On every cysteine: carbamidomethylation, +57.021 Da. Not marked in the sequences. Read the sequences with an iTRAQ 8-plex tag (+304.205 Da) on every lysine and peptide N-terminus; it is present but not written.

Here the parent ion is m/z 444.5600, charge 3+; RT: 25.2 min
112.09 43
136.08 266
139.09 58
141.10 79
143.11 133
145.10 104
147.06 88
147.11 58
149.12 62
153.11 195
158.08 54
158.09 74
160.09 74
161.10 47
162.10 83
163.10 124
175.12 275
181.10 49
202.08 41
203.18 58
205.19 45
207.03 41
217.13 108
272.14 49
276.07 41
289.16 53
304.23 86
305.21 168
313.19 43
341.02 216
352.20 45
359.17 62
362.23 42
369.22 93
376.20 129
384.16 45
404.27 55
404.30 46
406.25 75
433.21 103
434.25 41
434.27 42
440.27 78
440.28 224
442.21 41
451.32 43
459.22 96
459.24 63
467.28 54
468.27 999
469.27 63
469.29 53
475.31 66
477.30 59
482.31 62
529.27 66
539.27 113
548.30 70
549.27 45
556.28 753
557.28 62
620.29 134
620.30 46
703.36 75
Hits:
  YPFPM[Oxidation]SNR	0.99
Formula: C53[13C]7H90N15[15N]O16S; Precursor error: -4.9 ppm; Explained intensity: 49%; Bond coverage: 5 of 7; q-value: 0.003; From protein: START domain-containing protein (PCTP, A0ABI8A4P1); Species: Felis catus
Annotation: y1 175.12 | y2 289.16 | y3 376.20 | y5 620.29 | b1 468.27 | y1-NH3 158.09 | y2-NH3 272.14 | y3-NH3 359.17 | y4-CH4SO 459.24 | y5-CH4SO 556.28 | y6-CH4SO 703.36 | a1 440.28 | R-NH3 immonium 112.09 | Y immonium 136.08 | whole tag 305.21

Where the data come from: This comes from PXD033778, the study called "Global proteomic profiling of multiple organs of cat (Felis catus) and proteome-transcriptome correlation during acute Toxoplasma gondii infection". The sample derives from Felis catus. Conditions of this sample: time: 7 days post-infection. The proteins were cleaved with trypsin. Data were collected on TripleTOF 5600.